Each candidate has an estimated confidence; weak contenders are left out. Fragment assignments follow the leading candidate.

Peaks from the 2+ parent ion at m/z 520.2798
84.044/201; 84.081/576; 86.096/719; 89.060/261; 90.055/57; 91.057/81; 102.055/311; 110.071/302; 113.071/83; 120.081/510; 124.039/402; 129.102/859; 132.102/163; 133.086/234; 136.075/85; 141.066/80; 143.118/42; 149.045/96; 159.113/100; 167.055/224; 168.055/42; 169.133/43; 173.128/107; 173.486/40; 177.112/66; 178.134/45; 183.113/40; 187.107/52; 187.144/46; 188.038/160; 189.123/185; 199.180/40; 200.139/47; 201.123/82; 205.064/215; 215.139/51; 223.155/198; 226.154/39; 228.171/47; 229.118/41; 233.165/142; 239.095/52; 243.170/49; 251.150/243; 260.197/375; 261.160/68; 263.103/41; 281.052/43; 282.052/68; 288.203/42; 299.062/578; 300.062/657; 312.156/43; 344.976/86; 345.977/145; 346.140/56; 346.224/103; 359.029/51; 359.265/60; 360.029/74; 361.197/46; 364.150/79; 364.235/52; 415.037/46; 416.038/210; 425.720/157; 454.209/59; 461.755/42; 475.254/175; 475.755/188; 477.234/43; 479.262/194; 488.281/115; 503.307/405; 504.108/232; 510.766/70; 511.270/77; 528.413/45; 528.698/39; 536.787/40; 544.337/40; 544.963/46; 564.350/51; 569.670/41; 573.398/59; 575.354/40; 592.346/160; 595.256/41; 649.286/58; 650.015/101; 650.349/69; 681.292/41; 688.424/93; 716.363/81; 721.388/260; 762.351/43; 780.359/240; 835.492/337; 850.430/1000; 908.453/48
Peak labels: 132.102 y1, 260.197 y2, 359.265 y3, 573.398 y5, 688.424 y6, 835.492 y7, 205.064 b2, 681.292 b6, 780.359 b7, 908.453 b8, 243.170 y2-NH3, 141.066 b2-CH4SO, 716.363 b7-CH4SO, 762.351 b7-H2O, 488.281 precursor-CH4SO²⁺, 511.270 precursor-H2O²⁺, 346.140 internal FDT-H2O, 364.150 internal FDT, 477.234 internal FDTL, 84.081 imm(K-NH3), 86.096 imm(L/I), 120.081 imm(F)
Proposed sequence: GM(+15.99)FDTLVKI, confident
Formula: C47H78N10O14S | Calculated mass: 1038.5420 Da | Intensity explained: 27% | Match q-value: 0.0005 | Taxon: Homo sapiens
Likely co-fragmented peptide: HLLDLEEVA, 2+, precursor 519.78. Ions: 90.055 y1, 189.123 y2, 251.150 b2, 364.235 b3, 479.262 b4, 592.346 b5, 721.388 b6, 850.430 b7

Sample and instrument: Species of origin: Homo sapiens. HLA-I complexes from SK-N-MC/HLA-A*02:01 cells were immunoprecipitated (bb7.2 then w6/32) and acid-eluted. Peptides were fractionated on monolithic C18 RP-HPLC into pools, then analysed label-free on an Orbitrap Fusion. Sample details: run type: fraction series; strain: SK-N-MC expressing HLA-A*02:01; material: cells; health: Ewing sarcoma; treatment: interferon gamma; dose: 100 IU/mL; time: 24 h; extract: HLA class I peptides (bb7.2 immunoprecipitation); fraction: 4. These peptides were analyzed without prior protease digestion. Acquisition details: instrument Orbitrap Fusion, fragmentation HCD.